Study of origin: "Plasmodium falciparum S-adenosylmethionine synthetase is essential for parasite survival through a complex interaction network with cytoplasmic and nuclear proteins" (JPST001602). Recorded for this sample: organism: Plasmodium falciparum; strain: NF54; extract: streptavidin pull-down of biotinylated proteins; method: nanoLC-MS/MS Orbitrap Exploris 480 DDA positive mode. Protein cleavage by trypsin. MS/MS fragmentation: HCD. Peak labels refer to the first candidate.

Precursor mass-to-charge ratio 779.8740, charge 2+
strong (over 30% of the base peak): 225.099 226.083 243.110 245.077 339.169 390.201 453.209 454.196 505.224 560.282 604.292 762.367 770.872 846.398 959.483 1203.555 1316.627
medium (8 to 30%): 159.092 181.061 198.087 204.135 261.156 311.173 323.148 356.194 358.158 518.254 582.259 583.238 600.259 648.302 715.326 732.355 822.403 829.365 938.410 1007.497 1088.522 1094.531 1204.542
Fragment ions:
390.201: y3+
505.224: y4+
604.292: y5+
732.355: y6+
846.398: y7+
959.483: y8+
1088.522: y9+
1203.555: y10+
1316.627: y11+
243.110: b2+
356.194: b3+
600.259: b5+
715.326: y6-NH3+
829.365: y7-NH3+
225.099: b2-H2O+
226.083: b2-NH3+
339.169: b3-NH3+
453.209: b4-H2O+
454.196: b4-NH3+
582.259: b5-H2O+
583.238: b5-NH3+
938.410: b8-NH3+
770.872: precursor-H2O++
245.077: internal DE
Leading candidate: QNLDEINQVDNEK
Match confidence: firm, 99%
Mods: none | Molecular formula: C63H103N19O27 | Share of listed intensity explained: 74% | Cleavages seen: 9 of 12 | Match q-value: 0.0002 | Residues whose order the peaks leave open: Q1-N2, N11-K13